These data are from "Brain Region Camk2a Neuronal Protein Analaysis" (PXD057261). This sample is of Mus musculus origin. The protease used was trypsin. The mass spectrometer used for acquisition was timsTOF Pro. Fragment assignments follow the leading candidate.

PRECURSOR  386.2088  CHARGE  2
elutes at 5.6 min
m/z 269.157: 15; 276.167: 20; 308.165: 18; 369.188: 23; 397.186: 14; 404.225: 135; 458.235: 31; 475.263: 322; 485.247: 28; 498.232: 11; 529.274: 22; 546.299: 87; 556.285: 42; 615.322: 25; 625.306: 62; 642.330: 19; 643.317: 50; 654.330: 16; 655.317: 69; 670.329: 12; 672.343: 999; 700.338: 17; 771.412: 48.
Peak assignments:
276.167  y2
308.165  y6(2+)
404.225  y3
458.235  y4-NH3
475.263  y4
529.274  y5-NH3
546.299  y5
615.322  y6
654.330  y7-H2O
655.317  y7-NH3
672.343  y7
771.412  p
Assignment: VGS(-18.01)AAQTR (90%)
Modified residues: dehydration on S3 | Calculated monoisotopic mass: 770.4035 Da | Intensity explained: 86% | Cleavages seen: 6 of 7 | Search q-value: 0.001 | Protein: ATP synthase F(1) complex subunit alpha, mitochondrial (Atp5f1a, Q03265) | Location: 417-424 | Species: Mus musculus | Residues the ladder does not order: T7-R8